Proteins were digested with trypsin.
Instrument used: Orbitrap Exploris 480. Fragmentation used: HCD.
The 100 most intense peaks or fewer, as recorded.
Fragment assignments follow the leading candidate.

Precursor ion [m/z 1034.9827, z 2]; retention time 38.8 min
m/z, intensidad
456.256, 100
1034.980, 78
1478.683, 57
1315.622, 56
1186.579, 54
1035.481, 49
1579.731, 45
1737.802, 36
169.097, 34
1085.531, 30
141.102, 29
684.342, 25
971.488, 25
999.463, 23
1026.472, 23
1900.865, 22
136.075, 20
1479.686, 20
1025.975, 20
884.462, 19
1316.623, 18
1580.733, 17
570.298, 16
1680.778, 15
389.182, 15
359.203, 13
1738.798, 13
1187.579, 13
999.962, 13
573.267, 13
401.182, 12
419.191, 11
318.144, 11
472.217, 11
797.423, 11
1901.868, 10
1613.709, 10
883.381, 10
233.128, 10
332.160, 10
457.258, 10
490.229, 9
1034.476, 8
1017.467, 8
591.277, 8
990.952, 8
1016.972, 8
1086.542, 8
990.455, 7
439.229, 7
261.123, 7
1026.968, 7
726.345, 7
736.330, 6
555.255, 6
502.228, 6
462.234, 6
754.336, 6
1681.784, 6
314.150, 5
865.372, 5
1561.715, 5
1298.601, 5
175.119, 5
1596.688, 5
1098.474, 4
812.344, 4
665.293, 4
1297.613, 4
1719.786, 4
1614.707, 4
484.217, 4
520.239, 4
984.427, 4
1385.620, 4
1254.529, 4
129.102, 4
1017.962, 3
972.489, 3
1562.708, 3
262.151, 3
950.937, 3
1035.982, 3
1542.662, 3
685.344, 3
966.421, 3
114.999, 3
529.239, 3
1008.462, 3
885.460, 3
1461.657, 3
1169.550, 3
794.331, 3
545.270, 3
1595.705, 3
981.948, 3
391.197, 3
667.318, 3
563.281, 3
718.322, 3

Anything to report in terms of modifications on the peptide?
No, none.

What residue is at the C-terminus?
Arginine (R)

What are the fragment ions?
immonium Y 136.075, a2 141.102, b2 169.097, y1 175.119, internal PY-CO 233.128, internal PY 261.123, y2 262.151, b3-H2O 314.150, internal PYG 318.144, b3 332.160, y3 359.203, b4 389.182, internal PYGT 419.191, y4-NH3 439.229, y4 456.256, y4 isotope 457.258, a5 462.234, b5-H2O 472.217, b5 490.229, internal PYGTT 520.239, a6 563.281, y5 570.298, b6-H2O 573.267, b6 591.277, y6-NH3 667.318, y6 684.342, y6 isotope 685.344, a7 726.345, b7-H2O 736.330, b7 754.336, y7 797.423, b8-H2O 865.372, b8 883.381, y8 884.462, y8 isotope 885.460, y17++ 950.937, b9-H2O 966.421, y9 971.488, y9 isotope 972.489, b9 984.427, y18-H2O++ 990.455, y18-H2O++ isotope 990.952, y18++ 999.463, y18++ isotope 999.962, precursor-H2O++ 1025.975, precursor-H2O++ isotope 1026.472, precursor-H2O++ 2nd isotope 1026.968, precursor++ 1034.980, precursor++ isotope 1035.481, precursor++ 2nd isotope 1035.982, y10 1085.531, y10 isotope 1086.542, b10 1098.474, y11-NH3 1169.550, y11 1186.579, y11 isotope 1187.579, b12-H2O 1254.529, y12-H2O 1297.613, y12-NH3 1298.601, y12 1315.622, y12 isotope 1316.623, b13 1385.620, y13-NH3 1461.657, y13 1478.683, y13 isotope 1479.686, y14-H2O 1561.715, y14-H2O isotope 1562.708, y14 1579.731, y14 isotope 1580.733, b15-H2O 1595.705, b15-NH3 1596.688, b15 1613.709, b15 isotope 1614.707, y15 1680.778, y15 isotope 1681.784, y16-H2O 1719.786, y16 1737.802, y16 isotope 1738.798, y17 1900.865, y17 isotope 1901.868

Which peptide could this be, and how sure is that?
APYGTTYETNSSINNPPSR
Estimated confidence: 0.99

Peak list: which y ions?
y1, y2, y3, y4, y5, y6, y7, y8, y9, y10, y11, y12, y13, y14, y15, y16, y17 and y18.

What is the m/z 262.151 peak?
m/z 262.151: y2, the last 2 residues (SR), charge 1+.